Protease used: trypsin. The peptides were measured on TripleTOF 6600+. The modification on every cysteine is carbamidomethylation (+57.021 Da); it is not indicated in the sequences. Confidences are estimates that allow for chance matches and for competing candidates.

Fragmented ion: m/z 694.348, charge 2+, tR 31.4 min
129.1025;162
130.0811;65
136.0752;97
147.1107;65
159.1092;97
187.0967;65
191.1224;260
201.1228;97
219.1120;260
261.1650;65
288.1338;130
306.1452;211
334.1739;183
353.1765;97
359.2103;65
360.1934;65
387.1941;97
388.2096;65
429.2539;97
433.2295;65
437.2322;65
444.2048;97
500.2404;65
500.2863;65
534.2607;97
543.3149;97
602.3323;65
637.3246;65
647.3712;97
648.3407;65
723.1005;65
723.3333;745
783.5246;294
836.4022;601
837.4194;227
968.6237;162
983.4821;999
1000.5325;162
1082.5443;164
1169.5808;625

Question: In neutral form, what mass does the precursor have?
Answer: M = (m/z − 1.00728) × 2 = 1386.681 Da.

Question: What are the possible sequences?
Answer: AFSVFLFNEEGK [secure]

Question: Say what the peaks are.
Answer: 129.1025 [y(1)-H2O] | 147.1107 [y(1)] | 219.1120 [b(2)] | 288.1338 [b(3)-H2O] | 306.1452 [b(3)] | 334.1739 [FSV internal] | 444.2048 [y(4)-H2O] | 534.2607 [b(5)-H2O] | 723.3333 [y(6)] | 836.4022 [y(7)] | 983.4821 [y(8)] | 1082.5443 [y(9)] | 1169.5808 [y(10)]

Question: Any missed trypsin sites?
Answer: There are none.

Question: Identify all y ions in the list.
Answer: y1, y6, y7, y8, y9 and y10.

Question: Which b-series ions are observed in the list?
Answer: b2 and b3.